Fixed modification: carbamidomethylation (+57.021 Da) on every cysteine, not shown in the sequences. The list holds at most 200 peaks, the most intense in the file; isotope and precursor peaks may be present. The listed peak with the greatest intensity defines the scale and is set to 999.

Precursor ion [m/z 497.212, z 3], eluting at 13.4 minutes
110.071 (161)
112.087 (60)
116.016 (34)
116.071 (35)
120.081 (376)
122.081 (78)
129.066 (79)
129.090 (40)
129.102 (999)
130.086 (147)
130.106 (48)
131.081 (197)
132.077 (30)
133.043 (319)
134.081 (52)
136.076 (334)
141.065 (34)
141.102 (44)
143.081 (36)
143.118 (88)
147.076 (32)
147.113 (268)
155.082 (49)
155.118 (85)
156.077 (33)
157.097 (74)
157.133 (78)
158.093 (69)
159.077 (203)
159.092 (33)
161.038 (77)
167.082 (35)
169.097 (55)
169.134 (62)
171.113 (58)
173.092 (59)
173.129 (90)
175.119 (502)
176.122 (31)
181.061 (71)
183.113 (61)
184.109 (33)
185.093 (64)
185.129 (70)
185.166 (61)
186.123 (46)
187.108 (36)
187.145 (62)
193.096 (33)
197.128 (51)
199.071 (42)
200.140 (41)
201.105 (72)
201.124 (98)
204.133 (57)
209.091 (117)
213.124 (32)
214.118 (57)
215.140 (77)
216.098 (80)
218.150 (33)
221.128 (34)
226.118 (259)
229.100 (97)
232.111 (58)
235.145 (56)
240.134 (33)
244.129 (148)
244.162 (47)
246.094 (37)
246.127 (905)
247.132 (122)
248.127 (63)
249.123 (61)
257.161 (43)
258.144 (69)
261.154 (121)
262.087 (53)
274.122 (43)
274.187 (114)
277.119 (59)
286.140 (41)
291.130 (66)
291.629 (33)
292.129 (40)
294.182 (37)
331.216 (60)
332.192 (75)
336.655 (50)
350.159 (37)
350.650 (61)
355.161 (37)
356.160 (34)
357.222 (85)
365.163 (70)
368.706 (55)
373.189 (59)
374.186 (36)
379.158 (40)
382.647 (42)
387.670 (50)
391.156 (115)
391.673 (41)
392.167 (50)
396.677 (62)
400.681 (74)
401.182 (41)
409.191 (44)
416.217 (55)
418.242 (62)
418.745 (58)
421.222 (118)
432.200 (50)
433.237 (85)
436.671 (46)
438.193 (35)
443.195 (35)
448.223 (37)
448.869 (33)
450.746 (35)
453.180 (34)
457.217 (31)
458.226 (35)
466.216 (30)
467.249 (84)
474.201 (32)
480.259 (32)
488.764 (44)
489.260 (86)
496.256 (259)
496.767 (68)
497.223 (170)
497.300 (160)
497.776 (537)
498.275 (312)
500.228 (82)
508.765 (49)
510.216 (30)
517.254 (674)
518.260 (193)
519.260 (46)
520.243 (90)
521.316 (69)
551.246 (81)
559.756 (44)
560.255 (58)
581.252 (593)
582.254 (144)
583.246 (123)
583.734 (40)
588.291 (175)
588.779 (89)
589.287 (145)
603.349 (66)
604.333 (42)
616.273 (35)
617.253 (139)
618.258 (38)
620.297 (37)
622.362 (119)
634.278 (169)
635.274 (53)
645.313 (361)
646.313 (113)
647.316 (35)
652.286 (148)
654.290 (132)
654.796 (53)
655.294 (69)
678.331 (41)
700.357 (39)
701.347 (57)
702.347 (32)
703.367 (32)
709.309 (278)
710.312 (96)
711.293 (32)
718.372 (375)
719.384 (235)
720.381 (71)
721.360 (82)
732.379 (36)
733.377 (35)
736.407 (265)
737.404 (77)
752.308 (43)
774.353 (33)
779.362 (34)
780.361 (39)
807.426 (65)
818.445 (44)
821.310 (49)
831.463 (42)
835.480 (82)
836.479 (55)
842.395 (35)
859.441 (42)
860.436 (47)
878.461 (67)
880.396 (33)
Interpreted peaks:
  175.12 y1
  274.19 y2
  421.22 y3
  581.25 y4
  291.13 y4^2
  652.29 y5
  709.31 y6
  355.16 y6^2
  244.13 b2
  520.24 b4
  634.28 b5
  391.16 b6^2
  158.09 y1-NH3
  257.16 y2-NH3
  357.22 y3-CH4SO
  517.25 y4-CH4SO
  588.29 y5-CH4SO
  635.27 y5-NH3
  645.31 y6-CH4SO
  226.12 b2-H2O
  373.19 b3-H2O
  616.27 b5-H2O
  617.25 b5-NH3
  382.65 b6-NH3^2
  821.31 b7-NH3
  112.09 imm. R-NH3
  120.08 imm. F
  133.04 imm. C(cam)
  176.12 y1 iso1
  291.63 y4^2 iso1
  518.26 y4-CH4SO iso1
  519.26 y4-CH4SO iso2
  582.25 y4 iso1
  618.26 b5-NH3 iso1
  646.31 y6-CH4SO iso1
  647.32 y6-CH4SO iso2
  710.31 y6 iso1
Proposed peptide: DKFENM[Oxidation]GACM[Oxidation]VR
Conf.: 99%
Modifications: oxidation on M6 and oxidation on M10; Calculated monoisotopic mass: 1488.6160 Da; Share of listed intensity explained: 30%; Cleavages seen: 9 of 11; Precursor neutral mass: 1488.614 Da; Stretches of unproven order: D1-K2, F3-E4

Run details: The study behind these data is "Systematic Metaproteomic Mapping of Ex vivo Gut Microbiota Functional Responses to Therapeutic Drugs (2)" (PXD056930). Sample details: organism: human gut metagenome; material: feces (ex vivo cultured gut microbiota). Digestion: trypsin. Instrument: Orbitrap Exploris 480, HCD.